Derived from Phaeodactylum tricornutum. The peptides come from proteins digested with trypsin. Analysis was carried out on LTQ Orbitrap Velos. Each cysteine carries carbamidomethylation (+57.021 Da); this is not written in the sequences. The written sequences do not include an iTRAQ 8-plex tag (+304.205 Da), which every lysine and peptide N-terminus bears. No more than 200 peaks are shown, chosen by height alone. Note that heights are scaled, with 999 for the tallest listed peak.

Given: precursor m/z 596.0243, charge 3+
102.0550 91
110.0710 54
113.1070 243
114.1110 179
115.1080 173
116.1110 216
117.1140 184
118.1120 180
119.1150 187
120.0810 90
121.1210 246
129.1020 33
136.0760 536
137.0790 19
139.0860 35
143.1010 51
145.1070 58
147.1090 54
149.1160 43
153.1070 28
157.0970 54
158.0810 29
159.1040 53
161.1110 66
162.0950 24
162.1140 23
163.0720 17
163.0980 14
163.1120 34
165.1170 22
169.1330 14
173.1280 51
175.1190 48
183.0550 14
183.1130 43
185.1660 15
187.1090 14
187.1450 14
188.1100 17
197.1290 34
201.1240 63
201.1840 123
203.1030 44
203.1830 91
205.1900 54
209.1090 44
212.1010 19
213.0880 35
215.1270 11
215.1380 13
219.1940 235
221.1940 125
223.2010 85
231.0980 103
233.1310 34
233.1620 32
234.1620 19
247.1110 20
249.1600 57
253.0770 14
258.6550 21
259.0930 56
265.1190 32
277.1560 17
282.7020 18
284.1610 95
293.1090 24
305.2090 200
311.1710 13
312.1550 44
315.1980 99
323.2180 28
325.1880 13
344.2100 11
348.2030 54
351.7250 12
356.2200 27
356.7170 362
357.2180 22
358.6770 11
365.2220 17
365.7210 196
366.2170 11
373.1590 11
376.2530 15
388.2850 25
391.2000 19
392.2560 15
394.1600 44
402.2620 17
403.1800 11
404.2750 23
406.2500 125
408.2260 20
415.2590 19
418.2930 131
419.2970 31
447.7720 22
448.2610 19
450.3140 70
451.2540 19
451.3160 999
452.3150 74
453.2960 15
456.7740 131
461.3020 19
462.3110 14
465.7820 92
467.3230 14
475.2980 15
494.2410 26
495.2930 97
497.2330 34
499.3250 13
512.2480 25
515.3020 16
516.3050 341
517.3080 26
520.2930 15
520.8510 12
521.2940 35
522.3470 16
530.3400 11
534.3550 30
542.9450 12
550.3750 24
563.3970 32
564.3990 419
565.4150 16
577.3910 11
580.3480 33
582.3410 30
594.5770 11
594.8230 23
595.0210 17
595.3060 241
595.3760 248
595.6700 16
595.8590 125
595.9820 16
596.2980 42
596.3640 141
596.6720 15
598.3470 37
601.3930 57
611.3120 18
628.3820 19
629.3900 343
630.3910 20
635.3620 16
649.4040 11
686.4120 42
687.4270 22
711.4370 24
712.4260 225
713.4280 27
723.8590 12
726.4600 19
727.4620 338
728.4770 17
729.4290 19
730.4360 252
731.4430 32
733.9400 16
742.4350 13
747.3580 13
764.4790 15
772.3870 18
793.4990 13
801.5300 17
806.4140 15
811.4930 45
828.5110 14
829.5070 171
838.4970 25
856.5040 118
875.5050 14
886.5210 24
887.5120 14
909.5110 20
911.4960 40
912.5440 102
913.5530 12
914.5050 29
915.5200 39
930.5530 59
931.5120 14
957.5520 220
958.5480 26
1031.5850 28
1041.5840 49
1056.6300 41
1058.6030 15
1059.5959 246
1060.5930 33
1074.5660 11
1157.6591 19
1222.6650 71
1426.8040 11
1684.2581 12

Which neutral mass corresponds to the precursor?
1785.051 Da, the result of (m/z minus 1.00728) times 3.

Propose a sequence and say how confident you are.
PNITVTEYIK
ID confidence: 0.99

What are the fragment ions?
y1 (451.32), immonium Y (136.08), y2 (564.40), b3 (629.39), b2 (516.31), y3 (727.46), b4 (730.44), reporter (121.12), b7 (1059.60), reporter (113.11), b4-H2O (712.43), y5 (957.55), reporter (116.11), tag ion (305.21), reporter (119.12), reporter (117.11), reporter (118.11), reporter (114.11), reporter (115.11), b5 (829.51), y4 (856.50), internal TE (231.10), b6-H2O (912.54), immonium E (102.06), y1 M+1 (452.32), b8 (1222.67), internal TV (201.12), b6 (930.55), internal YI-CO (249.16), a3 (601.39), internal TV-CO (173.13), b7-H2O (1041.58), b5-H2O (811.49), internal TEY (394.16), internal TE-CO (203.10), internal TV-H2O (183.11), y6 (1056.63), internal TE-H2O (213.09), internal IT-H2O (197.13), b7 M+1 (1060.59), b4 M+1 (731.44), b4-H2O M+1 (713.43), y5 M+1 (958.55), b2 M+1 (517.31), y4-H2O (838.50), b3 M+1 (630.39), y7 (1157.66), immonium Y M+1 (137.08), y2++ (282.70), b1 (402.26), internal YI (277.16), internal IT-CO (187.15), internal IT (215.14), b6-H2O M+1 (913.55)

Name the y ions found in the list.
y1, y2, y3, y4, y5, y6 and y7.

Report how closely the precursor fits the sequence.
The m/z should be 596.0239 in theory, so the error is +0.7 ppm.

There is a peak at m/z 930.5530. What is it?
The signal at m/z 930.5530 is annotated b6: the first 6 residues (PNITVT), charge 1+.